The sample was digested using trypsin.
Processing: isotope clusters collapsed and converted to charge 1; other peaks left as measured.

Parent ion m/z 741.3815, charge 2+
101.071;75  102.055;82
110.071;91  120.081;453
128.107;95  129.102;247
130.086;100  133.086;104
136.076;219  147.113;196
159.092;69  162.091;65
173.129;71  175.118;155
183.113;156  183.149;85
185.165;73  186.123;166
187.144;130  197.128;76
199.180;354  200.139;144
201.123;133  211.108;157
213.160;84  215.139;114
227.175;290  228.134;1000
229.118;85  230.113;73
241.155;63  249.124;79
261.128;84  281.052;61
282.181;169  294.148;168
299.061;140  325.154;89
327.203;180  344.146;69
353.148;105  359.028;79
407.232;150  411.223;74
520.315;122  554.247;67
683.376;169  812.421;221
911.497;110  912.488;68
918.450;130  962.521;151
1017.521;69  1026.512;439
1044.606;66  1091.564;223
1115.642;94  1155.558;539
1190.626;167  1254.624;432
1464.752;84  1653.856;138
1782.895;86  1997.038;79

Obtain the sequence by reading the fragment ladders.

A neutral mass of 1480.748 Da follows from the precursor at m/z 741.3815 with charge 2+.

From the C-terminus, the y series, with water plus one proton (19.018) as its origin:
y1 147.113: +128.095 = K
y2 294.148: +147.035 = M(+15.99)
y3 407.232: +113.084 = L/I
y4 520.315: +113.083 = L/I
y5 683.376: +163.061 = Y
y6 812.421: +129.045 = E
y7 911.497: +99.076 = V
y8 1026.512: +115.015 = D
y9 1155.558: +129.046 = E
y10 1254.624: +99.066 = V
MH+ exceeds the last y ion by 227.13, corresponding to perhaps A + R, or L/I + N, or Q + V (order unknown)

The b ions, taken from the N-terminus, build up from a proton (1.007):
b2 228.134: +227.127 = perhaps A + R, or L/I + N, or Q + V (order unknown)
b3 327.203: +99.069 = V

So far the sequence reads [gap 227.127]VEDVEYLLM(+15.99)K, with masses in place of the unread parts. L = Leu or Ile.

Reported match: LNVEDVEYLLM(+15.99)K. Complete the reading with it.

LN accounts for the 227.127 gap (calc. 227.127).
Whole peptide: calculated 1480.748 Da, measured 1480.748.

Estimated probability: 0.99
Peak identities: y1 +K = 147.113 | y2 +M(+15.99) = 294.148 | y3 +L = 407.232 | y4 +L = 520.315 | y5 +Y = 683.376 | y6 +E = 812.421 | y7 +V = 911.497 | y8 +D = 1026.512 | y9 +E = 1155.558 | y10 +V = 1254.624 | b2 +LN = 228.134 | b3 +V = 327.203 | y1-18 = 129.102 | y1-17 = 130.086 | y8-64 = 962.521 | y9-64 = 1091.564 | y10-64 = 1190.626 | b2-17 = 211.108 | b5-17 = 554.247 | a2 = 200.139 | int LL-28 = 199.180 | int VE-28 = 201.123 | int LL = 227.175 | int VE = 229.118 | int LM(+15.99) = 261.128 | int VED = 344.146 | Imm-E = 102.055 | Imm-Y = 136.076